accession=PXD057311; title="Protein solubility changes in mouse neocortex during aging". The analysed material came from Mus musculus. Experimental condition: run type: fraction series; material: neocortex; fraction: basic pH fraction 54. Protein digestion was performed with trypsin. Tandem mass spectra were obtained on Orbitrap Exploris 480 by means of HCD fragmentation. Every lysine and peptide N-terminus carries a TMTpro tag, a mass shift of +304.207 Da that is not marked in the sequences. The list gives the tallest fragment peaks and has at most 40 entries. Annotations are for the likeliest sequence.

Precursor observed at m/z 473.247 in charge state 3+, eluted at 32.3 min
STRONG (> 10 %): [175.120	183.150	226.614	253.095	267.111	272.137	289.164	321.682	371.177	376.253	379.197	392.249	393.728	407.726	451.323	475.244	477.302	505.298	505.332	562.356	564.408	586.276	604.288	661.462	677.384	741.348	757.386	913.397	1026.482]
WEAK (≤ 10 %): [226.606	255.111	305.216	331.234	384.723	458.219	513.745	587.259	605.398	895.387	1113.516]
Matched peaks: 175.120 is y1 +R, 289.164 is y2 +N, 475.244 is y3 +W, 604.288 is y4 +E, 741.348 is y5 +H, 371.177 is y5^2+, 913.397 is y7 +GD, 1026.482 is y8 +L, 513.745 is y8^2+, 392.249 is b1 +S, 505.332 is b2 +L, 562.356 is b3 +G, 677.384 is b4 +D, 407.726 is b5^2+ +H, 272.137 is y2-17, 458.219 is y3-17, 586.276 is y4-18, 587.259 is y4-17, 895.387 is y7-18, 253.095 is int(DH), 267.111 is int(HE), 305.216 is whole tag
Candidate: SLGDHEWNR
Assignment confidence: firm, 99%
Calculated monoisotopic mass: 1416.7071 Da; Backbone bonds with an ion: 8 of 8